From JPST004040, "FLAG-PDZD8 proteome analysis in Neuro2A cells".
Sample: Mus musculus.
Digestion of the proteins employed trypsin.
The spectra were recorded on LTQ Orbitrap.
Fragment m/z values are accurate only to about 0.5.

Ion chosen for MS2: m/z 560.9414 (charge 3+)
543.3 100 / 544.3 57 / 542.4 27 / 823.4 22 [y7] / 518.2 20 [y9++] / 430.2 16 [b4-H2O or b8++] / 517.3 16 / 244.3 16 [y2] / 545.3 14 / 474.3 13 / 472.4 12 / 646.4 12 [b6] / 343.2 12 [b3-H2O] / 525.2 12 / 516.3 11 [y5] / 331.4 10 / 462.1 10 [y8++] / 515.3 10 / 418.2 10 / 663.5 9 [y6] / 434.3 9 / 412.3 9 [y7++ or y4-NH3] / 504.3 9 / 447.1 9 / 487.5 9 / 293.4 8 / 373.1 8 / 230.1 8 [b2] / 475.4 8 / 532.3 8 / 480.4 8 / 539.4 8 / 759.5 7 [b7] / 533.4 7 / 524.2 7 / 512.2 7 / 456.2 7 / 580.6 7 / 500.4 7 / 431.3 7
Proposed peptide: DNMSVVLVC(+57.02)FSNAPK 0.99
Calculated monoisotopic mass: 1679.8011 Da; Precursor error: +0.7 ppm; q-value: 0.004; From protein: Protein phosphatase 1B (Ppm1b, P36993); Order not shown by the fragments: D1-N2, M3-V6, S11-A13, P14-K15